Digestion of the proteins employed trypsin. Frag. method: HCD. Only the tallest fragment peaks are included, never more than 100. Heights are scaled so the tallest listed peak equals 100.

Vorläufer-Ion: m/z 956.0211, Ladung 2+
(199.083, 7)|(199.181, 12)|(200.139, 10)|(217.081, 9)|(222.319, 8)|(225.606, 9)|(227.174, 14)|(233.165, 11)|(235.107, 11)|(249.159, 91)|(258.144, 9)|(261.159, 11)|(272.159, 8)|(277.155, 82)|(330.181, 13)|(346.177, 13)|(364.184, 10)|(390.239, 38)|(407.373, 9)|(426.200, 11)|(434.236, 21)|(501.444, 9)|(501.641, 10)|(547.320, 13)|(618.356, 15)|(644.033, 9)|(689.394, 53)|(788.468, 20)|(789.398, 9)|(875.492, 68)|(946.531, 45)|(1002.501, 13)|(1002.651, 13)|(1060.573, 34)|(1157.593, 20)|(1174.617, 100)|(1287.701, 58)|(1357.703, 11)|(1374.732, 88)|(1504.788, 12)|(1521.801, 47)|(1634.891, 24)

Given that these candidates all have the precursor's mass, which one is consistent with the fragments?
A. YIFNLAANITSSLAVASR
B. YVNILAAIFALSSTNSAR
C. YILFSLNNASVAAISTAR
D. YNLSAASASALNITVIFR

Answer: C

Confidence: confident
Ion assignments: 199.181 internal IL-CO, 227.174 internal IL, 233.165 internal LF-CO, 235.107 internal FS, 249.159 a_2, 258.144 internal ASV, 261.159 internal LF, 272.159 internal AIS, 277.155 b_2, 390.239 b_3, 434.236 y_4, 547.320 y_5, 618.356 y_6, 689.394 y_7, 788.468 y_8, 875.492 y_9, 946.531 y_10, 1060.573 y_11, 1157.593 y_12-NH3, 1174.617 y_12, 1287.701 y_13, 1357.703 y_14-NH3, 1374.732 y_14, 1504.788 y_15-NH3, 1521.801 y_15, 1634.891 y_16